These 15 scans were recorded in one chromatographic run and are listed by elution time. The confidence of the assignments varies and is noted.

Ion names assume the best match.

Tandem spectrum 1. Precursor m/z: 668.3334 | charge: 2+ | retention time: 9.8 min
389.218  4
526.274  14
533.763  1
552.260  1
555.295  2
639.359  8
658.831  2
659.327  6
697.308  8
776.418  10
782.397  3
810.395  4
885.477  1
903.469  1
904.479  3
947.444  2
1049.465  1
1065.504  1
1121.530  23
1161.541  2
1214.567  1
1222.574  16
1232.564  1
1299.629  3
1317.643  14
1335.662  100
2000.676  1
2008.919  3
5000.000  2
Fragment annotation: 1335.662 -> parent, 1121.530 -> y9, 1222.574 -> y10, 526.274 -> y4, 776.418 -> y6, 639.359 -> y5, 697.308 -> b6, 659.327 -> parent-H2O++, 810.395 -> b7, 389.218 -> y3, 782.397 -> a7, 904.479 -> y7, 1161.541 -> b10, 947.444 -> b8, 552.260 -> y9-H2O++
Rank 1: LTGC(cam)QHLHVDR
Est. probability: 65%
Lower-ranked matches: LTGC(cam)QHIHVDR [35%]
The I/L forms fit the peaks equally well.

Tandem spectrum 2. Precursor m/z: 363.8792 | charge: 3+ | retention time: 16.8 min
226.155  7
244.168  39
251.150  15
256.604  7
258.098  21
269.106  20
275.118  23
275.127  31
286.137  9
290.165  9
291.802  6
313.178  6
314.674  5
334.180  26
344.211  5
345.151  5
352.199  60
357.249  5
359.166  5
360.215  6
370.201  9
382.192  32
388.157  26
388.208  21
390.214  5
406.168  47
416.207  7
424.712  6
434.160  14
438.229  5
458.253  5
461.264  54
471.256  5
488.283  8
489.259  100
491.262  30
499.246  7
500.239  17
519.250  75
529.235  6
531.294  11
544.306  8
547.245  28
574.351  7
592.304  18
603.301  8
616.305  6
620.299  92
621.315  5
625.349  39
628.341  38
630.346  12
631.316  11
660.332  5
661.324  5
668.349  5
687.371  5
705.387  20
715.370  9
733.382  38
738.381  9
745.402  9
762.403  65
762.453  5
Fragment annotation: 762.403 -> y6, 244.168 -> y2, 625.349 -> y5, 733.382 -> b6, 705.387 -> a6, 715.370 -> b6-H2O, 226.155 -> y2-H2O, 313.178 -> y5++, 357.249 -> y3
Rank 1: ITIHHMIPK
Est. probability: 95%
Lower-ranked matches: -

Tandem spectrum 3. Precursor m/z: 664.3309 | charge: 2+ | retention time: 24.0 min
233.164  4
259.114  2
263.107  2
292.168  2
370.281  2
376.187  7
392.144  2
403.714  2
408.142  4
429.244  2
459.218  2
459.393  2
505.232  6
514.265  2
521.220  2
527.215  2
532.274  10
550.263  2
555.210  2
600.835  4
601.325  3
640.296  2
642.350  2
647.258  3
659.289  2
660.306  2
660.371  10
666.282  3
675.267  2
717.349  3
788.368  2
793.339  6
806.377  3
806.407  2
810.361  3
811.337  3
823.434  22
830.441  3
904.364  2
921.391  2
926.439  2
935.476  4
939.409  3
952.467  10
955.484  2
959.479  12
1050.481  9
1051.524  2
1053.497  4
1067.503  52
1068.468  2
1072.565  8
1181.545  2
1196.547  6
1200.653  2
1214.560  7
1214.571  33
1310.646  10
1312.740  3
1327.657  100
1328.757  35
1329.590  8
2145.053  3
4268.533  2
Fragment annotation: 1327.657 -> parent, 1067.503 -> y8, 1214.571 -> y9, 823.434 -> y6, 660.371 -> y5, 532.274 -> y4, 952.467 -> y7, 1050.481 -> y8-NH3, 376.187 -> b3, 505.232 -> b4, 1196.547 -> y9-H2O, 1053.497 -> b8, 233.164 -> a2, 408.142 -> internal-DEY, 555.210 -> internal-FDEY, 1181.545 -> b9, 642.350 -> y5-H2O, 392.144 -> internal-FDE, 806.407 -> y6-NH3, 514.265 -> y4-H2O
Rank 1: LFDEYKEQQK
Est. probability: 99%
Lower-ranked matches: -

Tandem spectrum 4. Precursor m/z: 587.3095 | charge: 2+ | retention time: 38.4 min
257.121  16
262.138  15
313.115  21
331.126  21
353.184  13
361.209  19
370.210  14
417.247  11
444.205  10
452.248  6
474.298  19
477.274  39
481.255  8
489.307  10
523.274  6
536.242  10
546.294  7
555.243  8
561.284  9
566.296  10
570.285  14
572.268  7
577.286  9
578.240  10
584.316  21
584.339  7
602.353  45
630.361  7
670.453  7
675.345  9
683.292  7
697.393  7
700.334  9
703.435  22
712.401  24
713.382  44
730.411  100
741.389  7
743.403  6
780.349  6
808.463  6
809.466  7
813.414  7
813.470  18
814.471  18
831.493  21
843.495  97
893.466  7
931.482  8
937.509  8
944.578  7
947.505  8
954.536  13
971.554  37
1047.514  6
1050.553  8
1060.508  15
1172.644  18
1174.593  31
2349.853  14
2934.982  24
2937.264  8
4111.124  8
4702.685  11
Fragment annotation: 730.411 -> y6, 843.495 -> y7, 602.353 -> y5, 713.382 -> y6-NH3, 477.274 -> y8-H2O++, 971.554 -> y8, 712.401 -> y6-H2O, 313.115 -> b3-H2O, 331.126 -> b3, 474.298 -> y4, 361.209 -> y3, 262.138 -> y2, 370.210 -> internal-QLQ, 954.536 -> y8-NH3, 444.205 -> b4, 700.334 -> b6, 555.243 -> b5-NH3, 572.268 -> b5, 584.339 -> y5-H2O, 813.414 -> b7
Rank 1: DSQLQQIVDK
Est. probability: 99%
Lower-ranked matches: -

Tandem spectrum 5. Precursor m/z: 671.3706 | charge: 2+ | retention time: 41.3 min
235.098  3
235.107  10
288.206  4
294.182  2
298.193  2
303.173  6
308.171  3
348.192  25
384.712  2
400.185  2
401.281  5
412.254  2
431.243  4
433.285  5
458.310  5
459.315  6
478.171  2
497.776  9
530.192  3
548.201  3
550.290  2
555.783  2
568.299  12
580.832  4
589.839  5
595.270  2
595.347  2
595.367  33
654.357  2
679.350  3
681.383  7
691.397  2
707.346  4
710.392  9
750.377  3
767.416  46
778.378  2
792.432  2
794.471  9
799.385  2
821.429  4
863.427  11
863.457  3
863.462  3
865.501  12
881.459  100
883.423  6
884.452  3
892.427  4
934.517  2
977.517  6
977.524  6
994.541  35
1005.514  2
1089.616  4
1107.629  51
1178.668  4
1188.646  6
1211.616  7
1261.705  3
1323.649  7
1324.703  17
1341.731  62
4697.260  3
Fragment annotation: 881.459 -> y8, 1341.731 -> parent, 1107.629 -> y10, 767.416 -> y7, 994.541 -> y9, 595.367 -> y5, 348.192 -> b3, 235.107 -> b2, 710.392 -> y6, 497.776 -> y9++, 977.517 -> y9-NH3, 458.310 -> y4, 589.839 -> y11++, 401.281 -> y3, 580.832 -> y11-H2O++, 1089.616 -> y10-H2O, 288.206 -> y2, 1178.668 -> y11, 308.171 -> internal-HGI, 863.457 -> y8-H2O, 400.185 -> internal-INGD, 412.254 -> internal-ALIN
Rank 1: YALINGDHGIIR
Est. probability: 99%
Lower-ranked matches: -

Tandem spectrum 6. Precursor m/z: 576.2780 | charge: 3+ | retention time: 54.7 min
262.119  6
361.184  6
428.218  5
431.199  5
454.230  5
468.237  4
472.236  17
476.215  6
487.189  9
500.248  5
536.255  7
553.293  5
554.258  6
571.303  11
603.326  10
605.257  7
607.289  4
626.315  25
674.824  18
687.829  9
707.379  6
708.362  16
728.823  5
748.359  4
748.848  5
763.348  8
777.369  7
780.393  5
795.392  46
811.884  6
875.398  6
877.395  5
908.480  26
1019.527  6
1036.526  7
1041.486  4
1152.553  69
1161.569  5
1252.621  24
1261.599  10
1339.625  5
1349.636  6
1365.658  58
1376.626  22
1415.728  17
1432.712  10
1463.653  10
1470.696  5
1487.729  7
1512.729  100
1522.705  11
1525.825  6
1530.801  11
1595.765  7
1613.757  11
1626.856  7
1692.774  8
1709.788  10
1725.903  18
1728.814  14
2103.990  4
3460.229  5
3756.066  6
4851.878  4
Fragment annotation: 1512.729 -> y13, 1152.553 -> y10, 1365.658 -> y12, 795.392 -> y7, 908.480 -> y8, 626.315 -> y11++, 674.824 -> y12-NH3++, 472.236 -> y4, 708.362 -> y6, 571.303 -> y5, 476.215 -> b4, 262.119 -> internal-FN, 748.359 -> y13-NH3++
Rank 1: DVFNVDEISHVGHMK
Est. probability: 99%
Lower-ranked matches: -

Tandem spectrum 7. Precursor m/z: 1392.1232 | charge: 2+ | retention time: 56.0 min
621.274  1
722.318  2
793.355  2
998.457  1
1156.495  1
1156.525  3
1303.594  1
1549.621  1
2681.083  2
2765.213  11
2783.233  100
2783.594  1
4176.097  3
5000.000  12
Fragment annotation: 2783.233 -> parent, 1156.525 -> y11, 722.318 -> b6, 793.355 -> b7, 621.274 -> b5, 998.457 -> y9, 1303.594 -> y12
Rank 1: TNNQYTAGTANTGWFGTGTTNTDAYR
Est. probability: 60%
Lower-ranked matches: -

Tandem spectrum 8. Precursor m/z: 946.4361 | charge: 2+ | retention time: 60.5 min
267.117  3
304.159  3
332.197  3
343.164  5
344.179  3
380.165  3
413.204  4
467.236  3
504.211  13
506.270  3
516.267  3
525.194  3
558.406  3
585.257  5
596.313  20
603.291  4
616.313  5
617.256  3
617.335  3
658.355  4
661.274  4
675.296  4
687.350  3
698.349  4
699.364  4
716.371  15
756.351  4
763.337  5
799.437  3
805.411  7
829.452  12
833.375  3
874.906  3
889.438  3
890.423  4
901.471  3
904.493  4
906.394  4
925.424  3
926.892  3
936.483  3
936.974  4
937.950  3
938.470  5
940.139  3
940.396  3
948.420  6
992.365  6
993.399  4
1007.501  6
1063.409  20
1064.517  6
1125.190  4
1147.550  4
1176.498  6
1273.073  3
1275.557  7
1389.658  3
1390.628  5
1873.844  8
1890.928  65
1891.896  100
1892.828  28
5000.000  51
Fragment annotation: 1063.409 -> y9, 716.371 -> b6, 504.211 -> b4, 829.452 -> b7, 1275.557 -> y11, 992.365 -> y8, 1176.498 -> y10, 698.349 -> b6-H2O, 661.274 -> y5, 344.179 -> b3
Rank 1: ETIC(cam)IVLADDTC(cam)PNDR
Est. probability: 90%
Lower-ranked matches: -

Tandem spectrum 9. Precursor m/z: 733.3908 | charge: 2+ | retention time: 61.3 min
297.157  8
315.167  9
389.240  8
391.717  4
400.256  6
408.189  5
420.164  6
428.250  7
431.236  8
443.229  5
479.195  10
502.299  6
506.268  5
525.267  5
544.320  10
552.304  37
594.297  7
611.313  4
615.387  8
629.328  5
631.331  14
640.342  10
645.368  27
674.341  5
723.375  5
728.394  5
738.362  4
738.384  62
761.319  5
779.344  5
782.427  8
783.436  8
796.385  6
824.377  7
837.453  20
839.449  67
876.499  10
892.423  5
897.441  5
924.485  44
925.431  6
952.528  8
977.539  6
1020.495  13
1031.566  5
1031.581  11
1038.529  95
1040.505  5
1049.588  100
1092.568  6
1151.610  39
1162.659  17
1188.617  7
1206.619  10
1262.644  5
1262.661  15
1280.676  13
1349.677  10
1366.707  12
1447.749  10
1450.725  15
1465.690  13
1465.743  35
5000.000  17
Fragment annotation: 1038.529 -> y8, 738.384 -> y5, 924.485 -> y7, 1151.610 -> y9, 552.304 -> y4, 837.453 -> y6, 631.331 -> y10-H2O++, 1366.707 -> y11, 640.342 -> y10++, 479.195 -> internal-WYE, 1349.677 -> y11-NH3, 315.167 -> b3, 389.240 -> y3, 297.157 -> b3-H2O, 428.250 -> b4, 400.256 -> a4, 525.267 -> b5-NH3, 629.328 -> b6, 728.394 -> b7, 443.229 -> internal-SQIN, 1262.644 -> y10-NH3, 897.441 -> b8-NH3, 611.313 -> b6-H2O
Rank 1: VSQINSVWYELK
Est. probability: 99%
Lower-ranked matches: -

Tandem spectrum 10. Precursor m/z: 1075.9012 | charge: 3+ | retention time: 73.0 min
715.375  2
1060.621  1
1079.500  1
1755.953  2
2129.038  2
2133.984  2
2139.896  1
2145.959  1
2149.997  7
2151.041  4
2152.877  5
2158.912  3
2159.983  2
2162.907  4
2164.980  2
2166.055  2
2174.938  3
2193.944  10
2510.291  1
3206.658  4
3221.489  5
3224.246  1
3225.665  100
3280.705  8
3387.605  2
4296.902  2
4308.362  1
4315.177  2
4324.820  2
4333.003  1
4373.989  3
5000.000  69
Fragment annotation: 2166.055 -> y20, 1755.953 -> b16, 715.375 -> y7, 1060.621 -> b10
Rank 1: LLVAIQDGHIPANLHYKSPNTDIPGLTDGR
Est. probability: 60%
Lower-ranked matches: -

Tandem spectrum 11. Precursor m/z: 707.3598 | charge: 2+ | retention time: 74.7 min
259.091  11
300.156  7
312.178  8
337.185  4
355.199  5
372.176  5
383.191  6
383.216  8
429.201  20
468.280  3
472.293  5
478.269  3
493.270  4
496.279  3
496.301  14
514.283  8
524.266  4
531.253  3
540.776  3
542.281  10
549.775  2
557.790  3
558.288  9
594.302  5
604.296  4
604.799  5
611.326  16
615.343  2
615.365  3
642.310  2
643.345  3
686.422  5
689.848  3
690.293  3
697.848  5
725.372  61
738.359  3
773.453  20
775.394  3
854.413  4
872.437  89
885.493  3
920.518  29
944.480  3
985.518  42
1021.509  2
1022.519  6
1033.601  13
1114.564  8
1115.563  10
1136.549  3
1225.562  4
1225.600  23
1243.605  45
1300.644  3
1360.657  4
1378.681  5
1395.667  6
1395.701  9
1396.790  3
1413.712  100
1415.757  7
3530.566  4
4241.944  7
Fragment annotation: 1413.712 -> parent, 872.437 -> y7, 725.372 -> y6, 1243.605 -> y10, 985.518 -> y8, 1225.600 -> y10-H2O, 429.201 -> b4, 611.326 -> y5, 496.301 -> y4, 259.091 -> internal-EE, 1115.563 -> y9 iso1, 542.281 -> b5, 312.178 -> y2, 1114.564 -> y9, 383.216 -> y3, 300.156 -> b3, 372.176 -> internal-IEE, 594.302 -> y5-NH3, 493.270 -> y8++, 524.266 -> b5-H2O, 557.790 -> y9++
Rank 1: GIEELFNDLAHR
Est. probability: 99%
Lower-ranked matches: -

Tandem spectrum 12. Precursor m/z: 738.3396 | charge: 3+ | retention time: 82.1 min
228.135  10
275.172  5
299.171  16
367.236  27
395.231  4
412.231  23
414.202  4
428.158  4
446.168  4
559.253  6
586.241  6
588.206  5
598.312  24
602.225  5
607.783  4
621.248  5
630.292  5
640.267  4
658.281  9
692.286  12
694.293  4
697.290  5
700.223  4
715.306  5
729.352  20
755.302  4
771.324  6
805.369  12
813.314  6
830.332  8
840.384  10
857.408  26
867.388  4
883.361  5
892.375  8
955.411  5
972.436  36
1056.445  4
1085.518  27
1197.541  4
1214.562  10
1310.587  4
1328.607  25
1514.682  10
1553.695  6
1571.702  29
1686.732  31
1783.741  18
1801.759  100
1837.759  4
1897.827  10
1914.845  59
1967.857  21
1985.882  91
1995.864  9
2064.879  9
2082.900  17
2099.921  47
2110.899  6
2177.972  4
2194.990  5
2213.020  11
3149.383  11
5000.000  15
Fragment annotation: 1985.882 -> y16, 1914.845 -> y15, 2099.921 -> y17, 972.436 -> y7, 1686.732 -> y13, 1571.702 -> y12, 1085.518 -> y8, 857.408 -> y6, 1328.607 -> y10, 598.312 -> y4, 412.231 -> y3, 1967.857 -> y16-H2O, 729.352 -> y5, 2082.900 -> y17-NH3, 299.171 -> b3, 2213.020 -> parent, 840.384 -> y6-NH3, 1897.827 -> y15-NH3, 1514.682 -> y11, 1214.562 -> y9, 228.135 -> b2, 892.375 -> y14-H2O++, 1553.695 -> y12-H2O, 955.411 -> y7-NH3, 275.172 -> y2, 1310.587 -> y10-H2O, 395.231 -> b4-NH3, 607.783 -> y9++, 1197.541 -> y9-NH3
Rank 1: LNALDDGWNELDQMWHQK
Est. probability: 99%
Lower-ranked matches: -

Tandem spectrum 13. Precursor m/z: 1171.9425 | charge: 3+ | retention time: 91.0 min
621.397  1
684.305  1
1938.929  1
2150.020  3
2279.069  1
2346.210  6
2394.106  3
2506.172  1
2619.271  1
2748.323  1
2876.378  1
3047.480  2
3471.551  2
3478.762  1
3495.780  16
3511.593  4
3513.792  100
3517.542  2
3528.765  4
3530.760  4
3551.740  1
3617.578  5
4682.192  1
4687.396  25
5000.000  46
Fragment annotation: 3513.792 -> parent, 2150.020 -> y19, 2876.378 -> y25, 2619.271 -> y23, 2748.323 -> y24, 684.305 -> y5, 621.397 -> b6-NH3, 2279.069 -> y20, 1938.929 -> y17
Rank 1: QILLGIQELLNEPNPKDPAQAEAYAIYMQDK
Est. probability: 90%
Lower-ranked matches: -

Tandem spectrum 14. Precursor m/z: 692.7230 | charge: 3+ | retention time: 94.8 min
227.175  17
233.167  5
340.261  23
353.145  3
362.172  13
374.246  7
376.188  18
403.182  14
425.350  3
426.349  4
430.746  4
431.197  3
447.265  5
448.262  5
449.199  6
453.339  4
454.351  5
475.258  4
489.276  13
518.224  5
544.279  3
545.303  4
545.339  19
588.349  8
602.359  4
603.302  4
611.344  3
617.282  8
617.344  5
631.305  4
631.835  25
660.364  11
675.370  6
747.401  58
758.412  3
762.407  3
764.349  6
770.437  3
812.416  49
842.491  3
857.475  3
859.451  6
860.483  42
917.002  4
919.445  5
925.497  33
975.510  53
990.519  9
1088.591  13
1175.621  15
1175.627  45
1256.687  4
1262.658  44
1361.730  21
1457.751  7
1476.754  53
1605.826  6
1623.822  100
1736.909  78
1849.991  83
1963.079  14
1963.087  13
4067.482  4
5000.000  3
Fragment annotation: 1623.822 -> y14, 1849.991 -> y16, 1736.909 -> y15, 747.401 -> y6, 1476.754 -> y13, 975.510 -> y8, 812.416 -> y14++, 1175.627 -> y10, 1262.658 -> y11, 860.483 -> y7, 925.497 -> y16++, 631.835 -> y11++, 340.261 -> b3, 1361.730 -> y12, 545.339 -> y4, 376.188 -> internal-LFD, 227.175 -> b2, 1963.079 -> y17, 403.182 -> internal-SSLD, 1088.591 -> y9, 362.172 -> internal-FDV, 660.364 -> y5, 374.246 -> internal-LLF, 1605.826 -> y14-H2O, 430.746 -> y7++, 453.339 -> b4, 475.258 -> internal-LFDV, 425.350 -> a4
Rank 1: ILLLFDVSSLDISDELKR
Est. probability: 99%
Lower-ranked matches: -

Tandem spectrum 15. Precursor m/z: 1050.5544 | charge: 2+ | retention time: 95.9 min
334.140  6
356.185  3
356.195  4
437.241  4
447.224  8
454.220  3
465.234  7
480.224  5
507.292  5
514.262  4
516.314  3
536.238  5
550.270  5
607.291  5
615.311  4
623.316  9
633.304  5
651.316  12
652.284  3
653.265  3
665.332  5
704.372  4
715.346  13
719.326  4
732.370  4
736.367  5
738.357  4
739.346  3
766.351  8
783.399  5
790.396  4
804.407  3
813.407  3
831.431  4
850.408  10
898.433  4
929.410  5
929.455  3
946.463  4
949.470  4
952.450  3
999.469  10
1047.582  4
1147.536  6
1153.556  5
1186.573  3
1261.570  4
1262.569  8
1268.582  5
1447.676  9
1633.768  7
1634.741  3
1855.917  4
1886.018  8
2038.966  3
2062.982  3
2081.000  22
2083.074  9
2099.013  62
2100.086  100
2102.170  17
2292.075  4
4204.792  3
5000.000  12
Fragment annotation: 2100.086 -> parent, 1886.018 -> y16, 766.351 -> b6, 1147.536 -> b9, 736.367 -> b12++, 929.410 -> b7, 1261.570 -> b10, 738.357 -> a6, 516.314 -> y5, 653.265 -> b5
Rank 1: DVHDWLYAFNPLLAGQIK
Est. probability: 90%
Lower-ranked matches: -
Likely interfering peptide: YSTLWSVDFTDDFFINK, charge 2, m/z 1049.50; its peaks: 465.234 -> b4, 651.316 -> b5, 898.433 -> y7, 1447.676 -> y12

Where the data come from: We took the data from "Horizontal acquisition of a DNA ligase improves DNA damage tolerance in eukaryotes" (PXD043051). This one is from Adineta vaga. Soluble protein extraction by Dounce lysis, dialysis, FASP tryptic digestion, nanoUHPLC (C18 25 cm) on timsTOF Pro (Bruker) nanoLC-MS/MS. Sample conditions: material: whole animal soluble protein extract. The digesting enzyme was trypsin. For these measurements the instrument was timsTOF Pro.